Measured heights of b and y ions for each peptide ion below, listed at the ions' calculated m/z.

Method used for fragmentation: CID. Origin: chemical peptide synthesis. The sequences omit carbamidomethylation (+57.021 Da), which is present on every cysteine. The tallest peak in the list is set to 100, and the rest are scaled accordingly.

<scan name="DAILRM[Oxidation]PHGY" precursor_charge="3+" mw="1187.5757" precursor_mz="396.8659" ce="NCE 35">
<mz_array>501.763 445.221 187.071 388.679 300.155 376.162 358.692 537.282 473.214 182.081 504.258 413.239 620.250 239.103 285.174 237.111 310.628 569.341 407.218 776.351 716.376 950.488 813.429</mz_array>
<intensity_array>100 51 8 6 3 3 2 2 2 2 2 1 1 1 1 1 1 1 1 1 1 1 1</intensity_array>
<annotation>"y8^2" "y7^2" "b2" "y6^2" "b3" "y3" "b6^2" "y9^2" "y4" "y1" "b9^2" "b4" "y5" "y2" "b5^2" "y4^2" "y5^2" "b5" "b7^2" "y6" "b6" "b8" "b7"</annotation>
</scan>

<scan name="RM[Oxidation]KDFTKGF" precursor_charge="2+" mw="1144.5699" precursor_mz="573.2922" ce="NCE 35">
<mz_array>462.242 490.753 547.266 599.319 795.382 351.203 421.724 452.250 694.334 714.346 842.441 398.195 980.498 923.477 223.108 166.086 989.476 304.144 274.136 432.239 300.163</mz_array>
<intensity_array>100 29 17 10 9 6 4 3 3 3 1 1 1 1 1 1 1 1 1 1 1</intensity_array>
<annotation>"b7^2" "b8^2" "b4" "y5" "b6" "y3" "y7^2" "y4" "b5" "y6" "y7" "b6^2" "b8" "b7" "y2" "y1" "y8" "b2" "b4^2" "b3" "y5^2"</annotation>
</scan>

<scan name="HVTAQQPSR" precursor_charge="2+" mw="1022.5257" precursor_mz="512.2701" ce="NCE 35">
<mz_array>787.406 237.135 686.358 886.474 615.321 665.337 359.204 338.182 487.262 537.278 175.119 244.135 425.214 381.698 409.219 262.151 269.143 308.164 205.113 762.389</mz_array>
<intensity_array>100 34 21 13 11 11 10 8 7 6 6 4 4 4 2 2 1 1 1 1</intensity_array>
<annotation>"y7" "b2" "y6" "y8" "y5" "b6" "y3" "b3" "y4" "b5" "y1" "y4^2" "b8^2" "b7^2" "b4" "y2" "b5^2" "y5^2" "b4^2" "b7"</annotation>
</scan>

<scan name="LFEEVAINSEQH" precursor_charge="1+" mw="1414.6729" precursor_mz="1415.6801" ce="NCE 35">
<mz_array>614.253 798.374 802.435 1260.611 689.350 727.337 897.442 1026.485 1155.528 500.210 1132.552 618.313 1003.509 916.477 519.245 1302.596 413.178</mz_array>
<intensity_array>100 74 50 49 46 42 38 27 25 20 20 14 13 12 9 4 2</intensity_array>
<annotation>"y5" "y7" "b7" "b11" "b6" "y6" "y8" "y9" "y10" "y4" "b10" "b5" "b9" "b8" "b4" "y11" "y3"</annotation>
</scan>

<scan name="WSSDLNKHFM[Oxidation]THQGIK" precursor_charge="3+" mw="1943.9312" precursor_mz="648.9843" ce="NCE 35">
<mz_array>836.417 879.933 899.920 558.267 792.901 557.777 489.247 735.388 678.846 476.178 582.336 830.419 683.383 831.400 843.378 445.277 589.262 274.119 750.838 814.867 682.309 977.487 484.733 703.305 317.218 1114.546 968.458 416.203 1115.527 361.151 260.197 342.195 291.672 1356.684 223.142 1262.562</mz_array>
<intensity_array>100 57 23 22 19 15 13 12 8 8 7 7 7 7 7 6 6 6 4 4 4 4 4 3 3 3 2 2 2 2 1 1 1 1 1 1</intensity_array>
<annotation>"y14^2" "y15^2" "b15^2" "b9^2" "y13^2" "y9^2" "y8^2" "y12^2" "y11^2" "b4" "y5" "y7" "y6" "b7" "b14^2" "y4" "b5" "b2" "b12^2" "b13^2" "b11^2" "y8" "b8^2" "b6" "y3" "y9" "b8" "b7^2" "b9" "b3" "y2" "y6^2" "y5^2" "y11" "y4^2" "b10"</annotation>
</scan>

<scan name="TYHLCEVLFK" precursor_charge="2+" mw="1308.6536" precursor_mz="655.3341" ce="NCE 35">
<mz_array>523.279 908.491 795.407 402.177 402.671 1045.550 1016.487 903.403 1163.555 604.810 515.261 506.334 294.181 407.265 804.334 635.376 675.292 265.118 452.205 508.747 582.281 454.749 1208.613 338.150 398.207 318.192</mz_array>
<intensity_array>100 29 24 13 13 13 9 6 6 5 5 5 5 4 4 3 1 1 1 1 1 1 1 1 1 1</intensity_array>
<annotation>"y8^2" "y7" "y6" "b3" "b6^2" "y8" "b8" "b7" "b9" "y9^2" "b4" "y4" "y2" "y3" "b6" "y5" "b5" "b2" "b7^2" "b8^2" "b9^2" "y7^2" "y9" "b5^2" "y6^2" "y5^2"</annotation>
</scan>

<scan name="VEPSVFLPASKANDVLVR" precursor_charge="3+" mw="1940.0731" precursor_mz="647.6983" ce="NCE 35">
<mz_array>856.988 229.118 715.410 715.412 585.336 512.271 808.462 764.946 641.878 772.424 387.271 486.340 786.447 601.367 326.171 670.864 659.340 777.912 834.454 921.510 274.187 501.291 1027.546 578.324 883.988 457.775 393.727 914.542 940.514 1282.748 301.187 358.208 1155.641</mz_array>
<intensity_array>100 8 8 8 4 2 2 2 2 2 1 1 1 1 1 1 1 1 1 1 1 1 1 1 1 1 1 1 1 1 1 1 1</intensity_array>
<annotation>"y16^2" "b2" "y6" "y13^2" "y11^2" "b5" "y15^2" "y14^2" "y12^2" "b7" "y3" "y4" "y7" "y5" "b3" "b13^2" "b6" "b15^2" "b16^2" "y17^2" "y2" "y9^2" "b10" "b11^2" "b17^2" "y8^2" "y7^2" "y8" "b9" "y12" "y5^2" "y6^2" "b11"</annotation>
</scan>